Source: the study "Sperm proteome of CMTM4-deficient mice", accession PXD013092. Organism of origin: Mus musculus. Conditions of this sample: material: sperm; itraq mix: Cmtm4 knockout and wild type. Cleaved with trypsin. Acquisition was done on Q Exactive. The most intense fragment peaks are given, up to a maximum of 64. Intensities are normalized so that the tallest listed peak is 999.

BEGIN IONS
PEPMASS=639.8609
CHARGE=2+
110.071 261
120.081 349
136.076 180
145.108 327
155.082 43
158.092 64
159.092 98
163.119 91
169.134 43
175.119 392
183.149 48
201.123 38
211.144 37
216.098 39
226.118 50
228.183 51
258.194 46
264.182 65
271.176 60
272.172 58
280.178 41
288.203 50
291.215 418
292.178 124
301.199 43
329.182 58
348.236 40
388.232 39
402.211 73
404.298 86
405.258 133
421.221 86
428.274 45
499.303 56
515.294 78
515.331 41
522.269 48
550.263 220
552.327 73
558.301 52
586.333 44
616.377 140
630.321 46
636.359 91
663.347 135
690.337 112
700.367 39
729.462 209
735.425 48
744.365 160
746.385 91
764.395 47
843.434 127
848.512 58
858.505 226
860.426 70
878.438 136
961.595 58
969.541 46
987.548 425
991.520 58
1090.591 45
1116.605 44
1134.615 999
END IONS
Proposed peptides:
* (+144.10)-FEELTNLIR 0.99
Modified residues: an iTRAQ 4-plex tag on the N-terminus; Elemental formula: C55[13C]3H95N14[15N]O17; Calculated monoisotopic mass: 1277.7101 Da; Precursor error: -2.3 ppm; Share of listed intensity explained: 46%; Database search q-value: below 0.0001; Protein: Eukaryotic translation initiation factor 3 subunit C (Eif3c, Q8R1B4); Location: 57-65; Precursor neutral mass: 1277.707 Da; Order not fixed by the main ion series: none
Annotated peaks:
| m/z | ion |
|---|---|
| 175.119 | y1 |
| 288.203 | y2 |
| 515.331 | y4 |
| 616.377 | y5 |
| 729.462 | y6 |
| 858.505 | y7 |
| 987.548 | y8 |
| 292.178 | b1 |
| 421.221 | b2 |
| 550.263 | b3 |
| 663.347 | b4 |
| 764.395 | b5 |
| 878.438 | b6 |
| 991.520 | b7 |
| 158.092 | y1-NH3 |
| 271.176 | y2-NH3 |
| 969.541 | y8-H2O |
| 746.385 | b5-H2O |
| 860.426 | b6-H2O |
| 264.182 | a1 |
| 522.269 | a3 |
| 216.098 | internal-TN |
| 329.182 | internal-LTN |
| 120.081 | imm. F |
| 145.108 | intact tag |